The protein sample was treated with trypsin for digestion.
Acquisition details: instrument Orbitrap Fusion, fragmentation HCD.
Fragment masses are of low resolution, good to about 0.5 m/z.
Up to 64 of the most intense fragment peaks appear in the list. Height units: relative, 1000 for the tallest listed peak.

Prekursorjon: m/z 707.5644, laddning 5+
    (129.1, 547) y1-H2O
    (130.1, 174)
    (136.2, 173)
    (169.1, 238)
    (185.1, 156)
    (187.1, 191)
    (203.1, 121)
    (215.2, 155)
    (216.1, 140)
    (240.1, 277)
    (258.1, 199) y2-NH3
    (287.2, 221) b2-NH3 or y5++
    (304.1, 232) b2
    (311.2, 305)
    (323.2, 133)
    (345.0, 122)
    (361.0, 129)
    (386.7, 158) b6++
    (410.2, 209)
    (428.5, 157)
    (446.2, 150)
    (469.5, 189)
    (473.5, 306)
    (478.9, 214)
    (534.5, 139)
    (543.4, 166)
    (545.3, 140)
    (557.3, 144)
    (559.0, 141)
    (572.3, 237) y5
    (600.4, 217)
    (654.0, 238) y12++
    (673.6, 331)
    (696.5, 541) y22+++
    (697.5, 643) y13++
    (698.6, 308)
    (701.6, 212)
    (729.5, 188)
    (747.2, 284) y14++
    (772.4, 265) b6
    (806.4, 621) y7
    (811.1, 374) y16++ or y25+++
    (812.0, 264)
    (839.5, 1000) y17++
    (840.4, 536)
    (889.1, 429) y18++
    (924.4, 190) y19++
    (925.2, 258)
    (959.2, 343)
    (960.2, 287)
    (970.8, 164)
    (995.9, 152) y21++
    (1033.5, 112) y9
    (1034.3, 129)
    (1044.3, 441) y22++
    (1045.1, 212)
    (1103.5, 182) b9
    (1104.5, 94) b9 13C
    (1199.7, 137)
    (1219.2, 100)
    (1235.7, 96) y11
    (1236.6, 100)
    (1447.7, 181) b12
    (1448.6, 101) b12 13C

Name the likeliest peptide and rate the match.
FRPENQTTESQEPAAAVGGAVSAAMVKPHPTVQK
Confidence: 99%

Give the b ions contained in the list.
b2, b6, b9 and b12.